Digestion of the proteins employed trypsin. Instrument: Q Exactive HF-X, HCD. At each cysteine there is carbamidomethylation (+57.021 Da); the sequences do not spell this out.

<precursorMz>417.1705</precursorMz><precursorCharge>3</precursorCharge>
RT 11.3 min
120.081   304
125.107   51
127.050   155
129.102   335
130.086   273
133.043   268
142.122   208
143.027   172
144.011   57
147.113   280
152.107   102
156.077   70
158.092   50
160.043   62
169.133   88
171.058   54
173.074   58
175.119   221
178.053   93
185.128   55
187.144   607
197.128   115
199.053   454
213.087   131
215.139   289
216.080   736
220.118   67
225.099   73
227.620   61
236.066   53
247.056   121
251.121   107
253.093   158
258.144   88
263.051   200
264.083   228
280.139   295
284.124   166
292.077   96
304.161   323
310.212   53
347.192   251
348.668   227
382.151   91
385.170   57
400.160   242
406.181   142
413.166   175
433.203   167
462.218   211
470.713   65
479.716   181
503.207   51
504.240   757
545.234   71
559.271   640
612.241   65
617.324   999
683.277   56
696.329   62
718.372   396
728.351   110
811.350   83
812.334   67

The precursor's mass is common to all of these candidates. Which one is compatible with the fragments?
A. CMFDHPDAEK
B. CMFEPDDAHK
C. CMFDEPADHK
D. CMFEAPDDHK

CMFDHPDAEK, option A. How many b and y ions does each candidate match? 12 for A, 6 for B, 8 for C and 6 for D.

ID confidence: confident
Peak labels:
F immonium: 120.081
y1-H2O: 129.102
y1-NH3: 130.086
a1: 133.043
y1: 147.113
y2-H2O: 258.144
a2: 264.083
y5++: 280.139
int PDA: 284.124
b2: 292.077
y3: 347.192
y6++: 348.668
int FDH: 400.160
y7++: 406.181
int PDAE: 413.166
y4: 462.218
y8-H2O++: 470.713
y8++: 479.716
y9++: 545.234
y5: 559.271
y6: 696.329
y7: 811.350